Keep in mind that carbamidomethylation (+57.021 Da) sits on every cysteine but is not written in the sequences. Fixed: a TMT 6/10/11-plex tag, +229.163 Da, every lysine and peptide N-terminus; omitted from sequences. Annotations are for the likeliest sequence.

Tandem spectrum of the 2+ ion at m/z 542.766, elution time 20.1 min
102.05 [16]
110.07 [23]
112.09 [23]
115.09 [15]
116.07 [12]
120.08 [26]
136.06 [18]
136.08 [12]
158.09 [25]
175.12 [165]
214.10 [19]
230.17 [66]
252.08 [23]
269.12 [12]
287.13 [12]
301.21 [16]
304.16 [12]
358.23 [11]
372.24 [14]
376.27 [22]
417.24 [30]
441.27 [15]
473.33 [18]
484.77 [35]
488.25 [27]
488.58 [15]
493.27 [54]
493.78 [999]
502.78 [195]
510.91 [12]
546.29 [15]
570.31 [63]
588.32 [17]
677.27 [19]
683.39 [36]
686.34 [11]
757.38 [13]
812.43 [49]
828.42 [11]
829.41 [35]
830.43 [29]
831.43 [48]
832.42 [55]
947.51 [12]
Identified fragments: y1 = 175.12, y2 = 304.16, y3 = 417.24, y4 = 546.29, b1 = 301.21, b2 = 372.24, y1-NH3 = 158.09, y2-NH3 = 287.13, y6-H3PO4 = 686.34, b3-H3PO4 = 441.27, b4-H3PO4 = 570.31, b5-H3PO4 = 683.39, b6-H3PO4 = 812.43, prec-H3PO4²⁺ = 493.78, imm(E) = 102.05, imm(R-NH3) = 112.09, intact tag = 230.17
Candidate sequences:
- AAS[Phospho]ELER	0.99
Modified residues: phosphorylation on S3
Molecular formula: C39[13C]4H75N11[15N]O18P
Calculated mass: 1083.5164 Da
Matched intensity: 66%
Bonds covered: 6 of 6
From protein: Tyrosine 3-monooxygenase (th, B3DJW5)
Location: 17-23
Taxon: Danio rerio
Observed mass: 1083.517 Da
Order not fixed by the main ion series: none

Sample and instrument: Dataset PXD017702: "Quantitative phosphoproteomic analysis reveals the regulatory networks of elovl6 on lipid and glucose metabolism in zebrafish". Source species: Danio rerio. Sample conditions: material: liver; extract: IMAC phosphopeptide enrichment; tmt mix: wild type and elovl6 knockout livers. Digestion of the proteins employed trypsin. MS/MS on Q Exactive Plus, fragmentation by HCD.